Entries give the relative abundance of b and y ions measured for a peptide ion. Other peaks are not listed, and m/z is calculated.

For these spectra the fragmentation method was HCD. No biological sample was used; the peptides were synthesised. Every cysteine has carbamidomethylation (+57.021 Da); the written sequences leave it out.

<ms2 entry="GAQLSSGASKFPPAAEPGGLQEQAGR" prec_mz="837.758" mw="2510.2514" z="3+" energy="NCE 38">
<mzs>129.07 175.12 232.14 257.12 303.18 370.21 431.24 457.24 506.76 560.28 672.33 688.34 690.85 739.37 759.36 801.42 858.44 887.46 915.46 1012.52 1034.53 1141.56 1212.60 1283.63 1380.69 1477.74 1624.81</mzs>
<intensities>204 192 58 355 86 36 179 27 84 175 39 175 19 110 17 67 108 17 334 1000 57 72 94 72 134 284 25</intensities>
<ion>"b2" "y1" "y2" "b3" "y3" "b4" "y4" "b5" "y10^2" "y5" "b8" "y6" "y14^2" "y15^2" "b9" "y7" "y8" "b10" "y9" "y10" "b11" "y11" "y12" "y13" "y14" "y15" "y16"</ion>
</ms2>

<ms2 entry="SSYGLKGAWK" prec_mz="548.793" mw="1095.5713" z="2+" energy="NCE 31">
<mzs>147.11 175.07 295.18 333.19 338.13 351.72 380.23 395.16 404.23 461.25 461.76 475.74 505.28 508.24 589.35 636.34 693.36 702.43 759.45 764.39 922.51 950.47 1009.55</mzs>
<intensities>469 241 8 195 31 20 165 180 65 443 1000 9 441 81 370 28 52 200 969 247 540 126 33</intensities>
<ion>"y1" "b2" "y5^2" "y2" "b3" "y6^2" "y7^2" "b4" "y3" "y4" "y8^2" "b9^2" "y9^2" "b5" "y5" "b6" "b7" "y6" "y7" "b8" "y8" "b9" "y9"</ion>
</ms2>

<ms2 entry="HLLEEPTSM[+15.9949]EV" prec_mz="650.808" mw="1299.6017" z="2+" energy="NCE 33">
<mzs>118.09 247.13 251.15 360.19 364.23 394.16 410.71 481.20 493.28 622.32 679.30 719.37 820.42 907.45 1054.49 1183.53</mzs>
<intensities>83 117 502 48 126 148 33 75 258 1000 151 49 294 257 181 107</intensities>
<ion>"y1" "y2" "b2" "b6^2" "b3" "y3" "b7^2" "y4" "b4" "b5" "y6" "b6" "b7" "b8" "b9" "b10"</ion>
</ms2>

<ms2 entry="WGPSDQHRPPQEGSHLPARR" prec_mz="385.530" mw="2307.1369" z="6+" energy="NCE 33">
<mzs>175.12 201.63 250.16 250.49 279.50 298.51 306.70 375.23 402.26 416.56 418.75 447.26 448.91 499.31 500.94 511.78 546.63 575.81 589.32 612.39 624.33 656.67 672.86</mzs>
<intensities>502 20 1000 144 37 28 462 141 52 87 86 400 108 604 238 342 252 89 95 45 162 68 147</intensities>
<ion>"y1" "y3^2" "y4^2" "y6^3" "y7^3" "y8^3" "y5^2" "y6^2" "y3" "y11^3" "y7^2" "y8^2" "y12^3" "y4" "y13^3" "y9^2" "y14^3" "y10^2" "y15^3" "y5" "y11^2" "y17^3" "y12^2"</ion>
</ms2>

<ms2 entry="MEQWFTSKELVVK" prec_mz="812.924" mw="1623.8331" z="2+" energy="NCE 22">
<mzs>147.11 246.18 389.15 458.33 575.23 682.88 690.34 722.30 802.50 903.55 1050.62 1236.70 1280.60 1379.67</mzs>
<intensities>392 667 472 95 146 1000 96 109 182 433 500 418 132 422</intensities>
<ion>"y1" "y2" "b3" "y4" "b4" "y11^2" "b11^2" "b5" "y7" "y8" "y9" "y10" "b10" "b11"</ion>
</ms2>

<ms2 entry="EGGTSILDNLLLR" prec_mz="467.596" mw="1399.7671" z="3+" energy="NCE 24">
<mzs>175.12 244.09 288.20 401.29 428.77 432.17 514.37 545.26 628.41 743.44 856.53</mzs>
<intensities>180 47 594 1000 74 61 303 264 313 505 171</intensities>
<ion>"y1" "b3" "y2" "y3" "y7^2" "b5" "y4" "b6" "y5" "y6" "y7"</ion>
</ms2>

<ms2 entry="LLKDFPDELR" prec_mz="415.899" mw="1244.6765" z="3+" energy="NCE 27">
<mzs>175.12 227.18 288.20 315.17 417.25 470.30 510.26 532.27 566.80 629.33 776.39 891.42</mzs>
<intensities>364 368 324 520 369 100 1000 875 949 468 220 371</intensities>
<ion>"y1" "b2" "y2" "y5^2" "y3" "b4" "y8^2" "y4" "y9^2" "y5" "y6" "y7"</ion>
</ms2>

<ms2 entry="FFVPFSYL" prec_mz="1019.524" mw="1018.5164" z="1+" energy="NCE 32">
<mzs>132.10 295.14 382.20 394.21 491.27 529.27 626.32 725.39</mzs>
<intensities>38 1000 195 89 74 130 961 79</intensities>
<ion>"y1" "b2" "y3" "b3" "b4" "y4" "y5" "y6"</ion>
</ms2>

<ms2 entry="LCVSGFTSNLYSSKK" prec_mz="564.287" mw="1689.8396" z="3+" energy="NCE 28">
<mzs>147.11 274.12 275.21 306.67 362.24 373.19 420.23 449.27 460.22 463.75 514.27 517.24 587.81 612.34 616.32 659.84 664.31 709.37 725.42 765.36 789.39 839.46 852.39 926.49 966.43 1027.54 1079.52 1174.61 1231.63 1318.66</mzs>
<intensities>35 461 23 8 30 52 22 116 27 37 63 24 58 238 207 745 46 1000 86 17 494 86 7 146 26 120 8 21 48 69</intensities>
<ion>"y1" "b2" "y2" "y5^2" "y3" "b3" "y7^2" "y4" "b4" "y8^2" "y9^2" "b5" "y10^2" "y5" "y11^2" "y12^2" "b6" "y13^2" "y6" "b7" "y14^2" "y7" "b8" "y8" "b9" "y9" "b10" "y10" "y11" "y12"</ion>
</ms2>

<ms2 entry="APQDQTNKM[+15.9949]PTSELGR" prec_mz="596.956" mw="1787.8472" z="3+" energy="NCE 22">
<mzs>169.10 297.16 345.22 380.20 412.18 442.22 453.72 474.27 515.73 517.77 540.24 561.30 564.26 574.79 614.78 625.31 641.29 658.30 662.35 689.34 722.82 746.86 755.33 759.40 810.89 859.41 883.43 906.43 1030.46</mzs>
<intensities>80 23 38 403 74 22 225 51 455 68 87 261 58 74 163 146 23 42 88 153 38 327 57 1000 385 39 584 60 128</intensities>
<ion>"b2" "b3" "y3" "y7^2" "b4" "b8^2" "y8^2" "y4" "b9^2" "y9^2" "b5" "y5" "b10^2" "y10^2" "b11^2" "y11^2" "b6" "b12^2" "y6" "y12^2" "b13^2" "y13^2" "b7" "y7" "y14^2" "y15^2" "b8" "y8" "b9"</ion>
</ms2>

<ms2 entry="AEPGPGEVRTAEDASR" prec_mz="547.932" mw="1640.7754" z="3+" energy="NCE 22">
<mzs>201.09 298.14 333.19 355.16 502.76 644.32 672.83 721.36</mzs>
<intensities>220 5 5 10 14 82 69 1000</intensities>
<ion>"b2" "b3" "y3" "b4" "y9^2" "y12^2" "y13^2" "y14^2"</ion>
</ms2>

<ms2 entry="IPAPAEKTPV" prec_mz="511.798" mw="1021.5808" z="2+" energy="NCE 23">
<mzs>118.09 211.14 215.14 282.18 316.19 371.21 406.73 455.26 644.36 707.41 741.41 808.46 812.45 909.50</mzs>
<intensities>70 195 389 280 55 289 197 1000 35 116 466 208 217 75</intensities>
<ion>"y1" "b2" "y2" "b3" "y3" "y7^2" "y8^2" "y9^2" "y6" "b7" "y7" "b8" "y8" "y9"</ion>
</ms2>

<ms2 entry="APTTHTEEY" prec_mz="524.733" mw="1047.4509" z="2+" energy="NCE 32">
<mzs>169.10 182.08 254.63 270.14 305.15 311.12 369.67 371.19 434.20 440.17 440.69 489.21 508.25 541.21 609.30 678.27 738.34 779.32 867.38 880.37 977.42</mzs>
<intensities>288 969 6 41 15 103 81 14 167 11 8 1000 91 37 88 148 265 166 427 507 226</intensities>
<ion>"b2" "y1" "b5^2" "b3" "b6^2" "y2" "b7^2" "b4" "b8^2" "y3" "y7^2" "y8^2" "b5" "y4" "b6" "y5" "b7" "y6" "b8" "y7" "y8"</ion>
</ms2>

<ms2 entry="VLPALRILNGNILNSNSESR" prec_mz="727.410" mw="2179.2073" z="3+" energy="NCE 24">
<mzs>175.12 213.16 262.15 310.21 340.15 381.25 391.19 397.18 438.81 453.72 478.23 495.83 510.26 581.36 592.27 595.79 637.90 650.43 652.81 679.30 694.44 709.36 751.46 763.52 765.90 793.34 794.98 843.95 876.60 900.49 906.43 936.01 984.53 990.65 1019.51 1047.67 1133.55 1161.71 1190.58 1274.79 1304.62 1387.88</mzs>
<intensities>9 243 30 10 4 9 10 28 5 69 28 3 22 55 53 6 92 10 12 129 10 5 5 13 4 399 8 12 32 31 283 39 1000 16 22 5 4 42 8 24 12 8</intensities>
<ion>"y1" "b2" "y2" "b3" "y6^2" "b4" "y3" "y7^2" "b8^2" "y8^2" "y4" "b9^2" "y9^2" "b11^2" "y5" "y11^2" "b12^2" "b6" "y12^2" "y6" "b13^2" "y13^2" "b14^2" "b7" "y14^2" "y7" "b15^2" "y15^2" "b8" "y16^2" "y8" "y17^2" "y18^2" "b9" "y9" "b10" "y10" "b11" "y11" "b12" "y12" "b13"</ion>
</ms2>